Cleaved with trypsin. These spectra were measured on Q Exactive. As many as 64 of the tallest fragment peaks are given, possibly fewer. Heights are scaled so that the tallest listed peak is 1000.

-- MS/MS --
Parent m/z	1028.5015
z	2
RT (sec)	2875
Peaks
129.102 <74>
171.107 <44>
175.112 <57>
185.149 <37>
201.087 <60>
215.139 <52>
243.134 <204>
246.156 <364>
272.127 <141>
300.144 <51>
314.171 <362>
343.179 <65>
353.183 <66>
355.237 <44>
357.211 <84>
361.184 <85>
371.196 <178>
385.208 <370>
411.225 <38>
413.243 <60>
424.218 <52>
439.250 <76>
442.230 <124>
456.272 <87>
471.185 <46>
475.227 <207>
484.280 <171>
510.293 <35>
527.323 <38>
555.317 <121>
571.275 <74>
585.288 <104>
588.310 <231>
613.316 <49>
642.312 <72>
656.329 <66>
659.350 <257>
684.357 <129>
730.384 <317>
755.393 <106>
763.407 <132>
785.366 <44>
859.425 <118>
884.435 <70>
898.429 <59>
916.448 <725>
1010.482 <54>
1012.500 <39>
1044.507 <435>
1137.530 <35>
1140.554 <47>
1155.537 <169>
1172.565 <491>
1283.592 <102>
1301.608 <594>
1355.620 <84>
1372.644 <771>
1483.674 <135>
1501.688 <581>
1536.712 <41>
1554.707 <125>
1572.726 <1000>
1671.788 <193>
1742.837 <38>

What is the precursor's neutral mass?
First m/z − 1.00728, then × 2: 2054.988 Da.

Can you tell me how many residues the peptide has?
20 amino acid residues.

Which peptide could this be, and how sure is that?
LEAAVAEAEQQGEAALNDAR
Confidence: 99%
Other candidates: none in contention

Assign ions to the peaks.
* 201.087 = int(EA)
* 215.139 = a2
* 243.134 = b2
* 246.156 = y2
* 314.171 = b3
* 357.211 = a4
* 361.184 = y3
* 371.196 = int(EAAV)
* 385.208 = b4
* 475.227 = y4
* 484.280 = b5
* 555.317 = b6
* 588.310 = y5
* 659.350 = y6
* 684.357 = b7
* 730.384 = y7
* 755.393 = b8
* 859.425 = y8
* 884.435 = b9
* 898.429 = y9-H2O
* 916.448 = y9
* 1012.500 = b10
* 1044.507 = y10
* 1140.554 = b11
* 1155.537 = y11-NH3
* 1172.565 = y11
* 1283.592 = y12-H2O
* 1301.608 = y12
* 1355.620 = y13-NH3
* 1372.644 = y13
* 1483.674 = y14-H2O
* 1501.688 = y14
* 1554.707 = y15-H2O
* 1572.726 = y15
* 1671.788 = y16
* 1742.837 = y17

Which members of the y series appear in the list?
y2, y3, y4, y5, y6, y7, y8, y9, y10, y11, y12, y13, y14, y15, y16 and y17.

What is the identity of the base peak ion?
m/z: 1572.726 | Ion: y15 | Description: the last 15 residues (AEAEQQGEAALNDAR), charge 1+